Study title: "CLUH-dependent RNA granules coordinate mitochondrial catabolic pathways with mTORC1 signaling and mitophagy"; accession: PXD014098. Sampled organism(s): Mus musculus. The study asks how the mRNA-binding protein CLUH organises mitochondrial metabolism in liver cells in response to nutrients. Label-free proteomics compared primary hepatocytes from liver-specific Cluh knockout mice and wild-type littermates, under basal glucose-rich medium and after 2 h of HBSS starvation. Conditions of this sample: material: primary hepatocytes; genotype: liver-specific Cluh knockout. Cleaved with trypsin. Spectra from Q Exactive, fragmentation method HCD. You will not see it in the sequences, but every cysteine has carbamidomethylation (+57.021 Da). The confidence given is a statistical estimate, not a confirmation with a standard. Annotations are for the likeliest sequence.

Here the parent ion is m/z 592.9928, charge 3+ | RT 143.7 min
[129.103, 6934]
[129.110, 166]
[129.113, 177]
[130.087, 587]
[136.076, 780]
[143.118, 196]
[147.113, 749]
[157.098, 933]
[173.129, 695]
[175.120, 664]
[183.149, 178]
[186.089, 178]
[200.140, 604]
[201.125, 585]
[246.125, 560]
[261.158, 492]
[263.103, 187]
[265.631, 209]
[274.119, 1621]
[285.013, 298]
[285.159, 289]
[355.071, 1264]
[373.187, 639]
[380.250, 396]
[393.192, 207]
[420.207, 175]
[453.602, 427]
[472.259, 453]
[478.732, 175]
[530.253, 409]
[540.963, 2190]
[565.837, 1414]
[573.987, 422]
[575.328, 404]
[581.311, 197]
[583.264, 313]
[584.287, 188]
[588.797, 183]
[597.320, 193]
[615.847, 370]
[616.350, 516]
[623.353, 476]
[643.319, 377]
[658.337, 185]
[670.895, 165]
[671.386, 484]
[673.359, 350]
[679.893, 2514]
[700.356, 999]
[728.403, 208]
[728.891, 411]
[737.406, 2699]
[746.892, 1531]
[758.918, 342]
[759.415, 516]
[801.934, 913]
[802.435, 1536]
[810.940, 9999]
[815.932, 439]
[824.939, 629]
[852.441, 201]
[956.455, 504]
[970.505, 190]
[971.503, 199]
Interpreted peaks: 129.103 -> a2, 129.113 -> R immonium, 130.087 -> y1-NH3, 147.113 -> y1, 157.098 -> b2, 261.158 -> y3, 263.103 -> internal FD, 540.963 -> y14 3+, 565.837 -> y10 2+, 573.987 -> y15 3+, 581.311 -> b10 2+, 623.353 -> y11 2+, 671.386 -> y12-NH3 2+, 679.893 -> y12 2+, 728.403 -> y13-H2O 2+, 728.891 -> y13-NH3 2+, 737.406 -> y13 2+, 758.918 -> b13 2+, 759.415 -> b13 2+ M+1, 801.934 -> y14-H2O 2+, 802.435 -> y14-NH3 2+, 810.940 -> y14 2+, 815.932 -> b15 2+
Sequence: GVFDLDTTRRILEGGK
Confidence in the match: 99%
Modified residues: none
Elemental formula: C77H129N23O25
Monoisotopic mass: 1775.9530 Da
Precursor error: +2.0 ppm
Bond coverage: 9 of 15
Taxon: Mus musculus
Residues the ladder does not order: T7-R10, I11-E13